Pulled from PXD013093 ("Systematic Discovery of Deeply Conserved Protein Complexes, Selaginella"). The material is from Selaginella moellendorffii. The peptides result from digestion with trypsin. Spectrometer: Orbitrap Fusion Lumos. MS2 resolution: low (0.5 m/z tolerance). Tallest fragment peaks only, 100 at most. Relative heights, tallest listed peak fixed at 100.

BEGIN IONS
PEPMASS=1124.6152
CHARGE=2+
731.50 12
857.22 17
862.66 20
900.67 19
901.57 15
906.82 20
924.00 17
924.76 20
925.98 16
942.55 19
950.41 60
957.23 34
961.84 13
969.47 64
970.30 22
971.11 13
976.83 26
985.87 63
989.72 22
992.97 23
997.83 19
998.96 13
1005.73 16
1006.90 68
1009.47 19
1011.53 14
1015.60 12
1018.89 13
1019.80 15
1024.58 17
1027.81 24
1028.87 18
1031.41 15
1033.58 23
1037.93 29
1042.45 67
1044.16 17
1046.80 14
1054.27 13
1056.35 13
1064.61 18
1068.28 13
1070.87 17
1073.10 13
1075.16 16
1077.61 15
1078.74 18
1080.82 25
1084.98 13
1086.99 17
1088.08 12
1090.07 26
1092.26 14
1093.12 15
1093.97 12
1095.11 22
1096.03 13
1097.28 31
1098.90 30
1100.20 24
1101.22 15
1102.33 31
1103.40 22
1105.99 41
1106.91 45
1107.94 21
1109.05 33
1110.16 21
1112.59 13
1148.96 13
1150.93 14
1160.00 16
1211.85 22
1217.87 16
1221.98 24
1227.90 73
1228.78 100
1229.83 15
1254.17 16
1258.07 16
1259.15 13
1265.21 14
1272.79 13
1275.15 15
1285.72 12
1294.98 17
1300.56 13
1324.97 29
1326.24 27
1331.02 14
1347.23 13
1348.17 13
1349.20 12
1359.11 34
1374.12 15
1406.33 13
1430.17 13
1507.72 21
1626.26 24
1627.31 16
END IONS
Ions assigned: 906.82: b9-H2O; 924.76: b9; 957.23: b19^2; 1006.90: b20^2; 1019.80: b10-H2O; 1027.81: y10; 1028.87: y10 iso1; 1037.93: b10; 1042.45: b21^2; 1098.90: y11; 1150.93: b11; 1211.85: y12; 1221.98: b12; 1324.97: y13; 1359.11: b13; 1626.26: b16; 1627.31: b16 iso1
Best match: ISPLEVDAVLLAHPAVSEAVAF [0.98]
PTMs: none | Chemical formula: C104H166N24O31 | Mass error: +0.3 ppm | Matched intensity: 22% | Cleavages seen: 9 of 21 | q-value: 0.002 | Observed mass: 2247.216 Da | Specificity: one end was not made by the enzyme | Order not shown by the fragments: I1-V9, P14-V16, S17-A19